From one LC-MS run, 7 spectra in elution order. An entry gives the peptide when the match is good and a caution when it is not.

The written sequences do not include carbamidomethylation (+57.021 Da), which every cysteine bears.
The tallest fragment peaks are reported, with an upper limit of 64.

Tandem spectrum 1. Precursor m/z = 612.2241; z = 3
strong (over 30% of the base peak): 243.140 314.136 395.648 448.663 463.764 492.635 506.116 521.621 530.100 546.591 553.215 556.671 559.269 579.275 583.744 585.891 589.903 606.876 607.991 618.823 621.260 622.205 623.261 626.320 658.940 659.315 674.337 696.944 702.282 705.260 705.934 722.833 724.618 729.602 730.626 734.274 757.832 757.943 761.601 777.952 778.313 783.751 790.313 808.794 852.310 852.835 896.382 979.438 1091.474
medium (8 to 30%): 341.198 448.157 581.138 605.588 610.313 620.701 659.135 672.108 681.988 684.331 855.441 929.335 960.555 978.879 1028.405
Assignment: MSY(ph)EPNKDPY(ph)GSMR (50%)
Precursor neutral mass: 1833.650 Da
Peaks accounted for:
- y13++, 852.310
- y6++, 395.648
- y12++, 808.794

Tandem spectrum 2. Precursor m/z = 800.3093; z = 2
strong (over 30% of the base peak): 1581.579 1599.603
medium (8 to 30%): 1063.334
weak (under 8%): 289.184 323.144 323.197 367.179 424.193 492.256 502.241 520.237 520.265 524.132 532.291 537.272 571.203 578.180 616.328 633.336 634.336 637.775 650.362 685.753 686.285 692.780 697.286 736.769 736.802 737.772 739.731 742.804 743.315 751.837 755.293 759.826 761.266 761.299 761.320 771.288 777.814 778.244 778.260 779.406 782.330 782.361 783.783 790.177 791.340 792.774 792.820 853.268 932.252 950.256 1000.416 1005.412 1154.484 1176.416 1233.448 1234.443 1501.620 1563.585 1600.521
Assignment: QTHGILEY(ph)Y(ph)CR (90%)
Modifications: phosphorylation on Y8 and phosphorylation on Y9
Cleavages seen: 7 of 10
Precursor neutral mass: 1598.604 Da
Peaks accounted for:
- precursor+, 1599.603
- y6+, 1063.334
- y9++, 685.753
- y7+, 1176.416
- b5+, 537.272
- y5+, 950.256
- y8+ iso1, 1234.443
- b6-NH3+, 633.336
- y8+, 1233.448
- b8-NH3+, 1005.412
- b4+, 424.193
- b6+, 650.362
- b7+, 779.406
- b3+, 367.179
- y5-H2O+, 932.252
- y3+, 578.180

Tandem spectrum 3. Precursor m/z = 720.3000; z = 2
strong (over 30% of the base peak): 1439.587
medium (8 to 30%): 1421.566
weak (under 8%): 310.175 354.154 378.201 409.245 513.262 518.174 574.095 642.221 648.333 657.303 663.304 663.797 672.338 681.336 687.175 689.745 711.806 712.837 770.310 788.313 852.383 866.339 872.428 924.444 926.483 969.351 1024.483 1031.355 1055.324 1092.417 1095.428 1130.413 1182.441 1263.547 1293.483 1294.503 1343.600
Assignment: KESY(ph)SIY(ph)VYK (90%)
Modifications: phosphorylation on Y4 and phosphorylation on Y7
Cleavages seen: 7 of 9
Precursor neutral mass: 1438.585 Da
Peaks accounted for:
- precursor+, 1439.587
- b7+, 1031.355
- y2+, 310.175
- y6+, 852.383
- y3+, 409.245
- b6+, 788.313
- y7+, 1095.428
- y8+, 1182.441
- b6-H2O+, 770.310
- b8+, 1130.413
- b9+, 1293.483

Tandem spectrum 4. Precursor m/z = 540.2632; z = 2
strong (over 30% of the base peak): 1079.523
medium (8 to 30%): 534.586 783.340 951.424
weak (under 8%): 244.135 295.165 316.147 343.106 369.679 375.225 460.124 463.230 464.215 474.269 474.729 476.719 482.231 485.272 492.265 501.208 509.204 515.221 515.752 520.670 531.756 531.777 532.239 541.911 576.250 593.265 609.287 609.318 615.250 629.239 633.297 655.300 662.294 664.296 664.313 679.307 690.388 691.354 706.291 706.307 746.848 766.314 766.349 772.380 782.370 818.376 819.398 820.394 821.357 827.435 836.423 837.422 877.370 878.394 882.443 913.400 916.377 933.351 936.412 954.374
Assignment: KVY(ph)SFLDK (90%)
Modifications: phosphorylation on Y3
Cleavages seen: 4 of 7
Precursor neutral mass: 1078.512 Da
Peaks accounted for:
- precursor+, 1079.523
- y7+, 951.424
- precursor-NH3++, 531.756
- b6+, 818.376
- y3+, 375.225
- y5+, 609.318
- b7-NH3+, 916.377

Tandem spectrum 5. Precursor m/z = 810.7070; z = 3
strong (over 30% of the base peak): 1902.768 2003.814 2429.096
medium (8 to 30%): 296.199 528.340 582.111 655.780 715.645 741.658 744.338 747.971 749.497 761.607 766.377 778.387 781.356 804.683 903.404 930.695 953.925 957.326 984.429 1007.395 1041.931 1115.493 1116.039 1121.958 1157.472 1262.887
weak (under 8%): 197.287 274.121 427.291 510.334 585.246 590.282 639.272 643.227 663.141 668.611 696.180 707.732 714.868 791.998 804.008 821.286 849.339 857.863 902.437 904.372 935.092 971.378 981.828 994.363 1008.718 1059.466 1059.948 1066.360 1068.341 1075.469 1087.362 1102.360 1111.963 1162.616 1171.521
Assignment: VTLLTPAGATGSGGGTSGDSS(ph)KGEDK (20%) / VTLLTPAGATGSGGGTSGDS(ph)SKGEDK (15%) / VTLLTPAGATGSGGGTS(ph)GDSSKGEDK (10%) / VTLLTPAGATGS(ph)GGGTSGDSSKGEDK (5%)
The doubt is over which residue is modified.
Precursor neutral mass: 2429.099 Da
Peaks accounted for, assuming the first:
- y21+, 1902.768
- y22+, 2003.814
- b5+, 528.340
- y24++, 1115.493
- b3-H2O+, 296.199
- b4+, 427.291

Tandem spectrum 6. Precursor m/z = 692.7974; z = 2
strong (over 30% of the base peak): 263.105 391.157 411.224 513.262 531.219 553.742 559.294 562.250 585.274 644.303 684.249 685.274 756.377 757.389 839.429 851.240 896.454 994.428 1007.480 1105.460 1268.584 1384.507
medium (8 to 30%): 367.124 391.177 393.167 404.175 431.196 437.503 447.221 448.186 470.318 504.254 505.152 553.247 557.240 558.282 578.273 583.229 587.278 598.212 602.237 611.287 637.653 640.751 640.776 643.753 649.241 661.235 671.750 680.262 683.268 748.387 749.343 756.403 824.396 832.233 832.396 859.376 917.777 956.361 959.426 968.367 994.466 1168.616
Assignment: DFQGT(ph)PTFTYK (98%)
Modifications: phosphorylation on T5
Cleavages seen: 6 of 10
Precursor neutral mass: 1383.580 Da
Peaks accounted for:
- y8+, 994.428
- y3+, 411.224
- b5-H3PO4+, 531.219
- b3+, 391.157
- y9-NH3+, 1105.460
- y8-H3PO4+, 896.454
- b2+, 263.105
- y7-H3PO4+, 839.429
- y4+, 558.282
- int. PTFT, 447.221
- b4+, 448.186
- y6+, 756.403
- b8-H2O+, 956.361

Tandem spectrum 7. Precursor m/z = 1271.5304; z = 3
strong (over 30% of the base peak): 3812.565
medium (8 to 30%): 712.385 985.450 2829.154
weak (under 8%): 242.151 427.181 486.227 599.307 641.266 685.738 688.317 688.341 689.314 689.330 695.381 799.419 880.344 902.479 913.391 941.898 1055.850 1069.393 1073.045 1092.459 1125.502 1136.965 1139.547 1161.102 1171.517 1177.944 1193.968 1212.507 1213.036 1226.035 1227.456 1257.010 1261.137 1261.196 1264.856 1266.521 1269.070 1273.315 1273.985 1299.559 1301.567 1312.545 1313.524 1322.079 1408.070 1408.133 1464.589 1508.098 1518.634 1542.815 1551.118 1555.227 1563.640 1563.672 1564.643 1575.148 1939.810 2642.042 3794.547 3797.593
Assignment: QLEDILSTY(ph)CVDNNQGGPGEDGAQGEPAEPEDAEK (80%) / QLEDILST(ph)YCVDNNQGGPGEDGAQGEPAEPEDAEK (5%)
The doubt is over which residue is modified.
Precursor neutral mass: 3811.569 Da
Peaks accounted for, assuming the first:
- precursor+, 3812.565
- y9+, 985.450
- b6+, 712.385
- b24+, 2642.042
- y20+, 1939.810
- y6+, 688.317
- b5+, 599.307
- y11+, 1171.517
- b7+, 799.419
- y29++, 1551.118
- b4+, 486.227
- int. EPAE, 427.181
- y18++, 913.391
- y19++, 941.898
- b2+, 242.151
- y12+, 1299.559
- b9-H2O+, 1125.502

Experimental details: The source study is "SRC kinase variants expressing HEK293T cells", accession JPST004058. The sample was obtained from Homo sapiens. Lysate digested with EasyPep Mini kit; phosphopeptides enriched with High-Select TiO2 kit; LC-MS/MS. Recorded for this sample: strain: HEK293T; material: cell lysate; extract: TiO2 phosphopeptide enrichment. The peptides result from digestion with trypsin.